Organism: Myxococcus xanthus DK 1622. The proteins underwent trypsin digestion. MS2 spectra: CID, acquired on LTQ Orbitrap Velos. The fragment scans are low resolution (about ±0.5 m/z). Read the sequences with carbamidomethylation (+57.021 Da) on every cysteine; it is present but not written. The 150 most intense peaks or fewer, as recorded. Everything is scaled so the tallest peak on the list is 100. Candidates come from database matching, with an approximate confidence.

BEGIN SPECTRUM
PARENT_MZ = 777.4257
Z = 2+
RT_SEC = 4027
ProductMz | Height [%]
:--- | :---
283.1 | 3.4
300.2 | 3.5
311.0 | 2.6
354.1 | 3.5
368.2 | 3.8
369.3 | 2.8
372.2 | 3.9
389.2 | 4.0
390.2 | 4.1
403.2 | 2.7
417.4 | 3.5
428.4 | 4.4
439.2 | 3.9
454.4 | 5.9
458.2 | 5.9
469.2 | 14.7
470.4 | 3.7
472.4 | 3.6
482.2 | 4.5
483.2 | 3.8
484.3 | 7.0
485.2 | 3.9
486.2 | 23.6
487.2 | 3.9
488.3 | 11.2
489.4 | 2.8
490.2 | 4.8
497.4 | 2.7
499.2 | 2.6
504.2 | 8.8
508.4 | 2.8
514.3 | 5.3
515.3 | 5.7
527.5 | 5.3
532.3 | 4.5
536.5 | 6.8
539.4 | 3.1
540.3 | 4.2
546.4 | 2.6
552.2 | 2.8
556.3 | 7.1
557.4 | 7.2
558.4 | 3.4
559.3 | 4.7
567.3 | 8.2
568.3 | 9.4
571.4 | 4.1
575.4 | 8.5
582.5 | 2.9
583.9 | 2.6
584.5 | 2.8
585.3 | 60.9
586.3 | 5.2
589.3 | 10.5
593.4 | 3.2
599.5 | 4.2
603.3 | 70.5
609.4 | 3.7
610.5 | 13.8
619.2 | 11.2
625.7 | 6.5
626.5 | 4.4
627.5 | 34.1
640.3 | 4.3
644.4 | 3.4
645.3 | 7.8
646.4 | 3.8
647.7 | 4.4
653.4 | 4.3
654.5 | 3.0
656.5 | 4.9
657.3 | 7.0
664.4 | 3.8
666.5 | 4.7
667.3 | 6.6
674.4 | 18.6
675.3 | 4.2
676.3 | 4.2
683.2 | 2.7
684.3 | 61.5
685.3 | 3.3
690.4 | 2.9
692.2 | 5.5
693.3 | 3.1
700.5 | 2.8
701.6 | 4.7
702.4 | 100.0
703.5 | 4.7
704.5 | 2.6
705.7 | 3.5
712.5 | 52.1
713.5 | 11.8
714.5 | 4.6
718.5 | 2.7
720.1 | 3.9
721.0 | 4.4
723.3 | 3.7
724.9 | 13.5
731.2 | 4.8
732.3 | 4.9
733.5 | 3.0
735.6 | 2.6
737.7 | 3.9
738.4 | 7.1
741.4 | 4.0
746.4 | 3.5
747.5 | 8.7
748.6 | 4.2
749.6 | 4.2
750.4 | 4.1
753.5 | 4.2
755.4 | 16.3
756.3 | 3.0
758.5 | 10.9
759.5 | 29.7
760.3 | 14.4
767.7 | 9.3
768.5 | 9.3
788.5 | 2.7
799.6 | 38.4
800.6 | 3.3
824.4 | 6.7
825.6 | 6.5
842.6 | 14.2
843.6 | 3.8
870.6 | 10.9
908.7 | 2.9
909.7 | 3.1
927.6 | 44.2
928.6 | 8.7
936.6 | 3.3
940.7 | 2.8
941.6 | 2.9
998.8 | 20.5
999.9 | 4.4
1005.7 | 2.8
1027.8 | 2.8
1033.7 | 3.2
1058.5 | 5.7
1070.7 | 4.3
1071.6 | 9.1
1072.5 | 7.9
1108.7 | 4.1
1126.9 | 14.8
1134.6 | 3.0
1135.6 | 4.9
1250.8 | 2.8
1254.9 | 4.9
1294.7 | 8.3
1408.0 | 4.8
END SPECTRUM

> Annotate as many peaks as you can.
712.5 = y7; 799.6 = y8; 870.6 = y9; 927.6 = y10; 998.8 = y11; 1126.9 = y12; 300.2 = b2; 428.4 = b3; 556.3 = b4; 627.5 = b5; 684.3 = b6; 755.4 = b7; 842.6 = b8; 1294.7 = b13; 1108.7 = y12-H2O; 619.2 = y13-H2O 2+; 609.4 = b5-H2O; 610.5 = b5-NH3; 667.3 = b6-NH3; 599.5 = a5; 768.5 = prec-H2O 2+; 685.3 = b6 13C; 713.5 = y7 13C; 756.3 = b7 13C; 800.6 = y8 13C; 843.6 = b8 13C; 928.6 = y10 13C; 999.9 = y11 13C

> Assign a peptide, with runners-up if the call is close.
1. LWQQAGASPGANILK (prob. 0.99)

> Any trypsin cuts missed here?
No missed sites.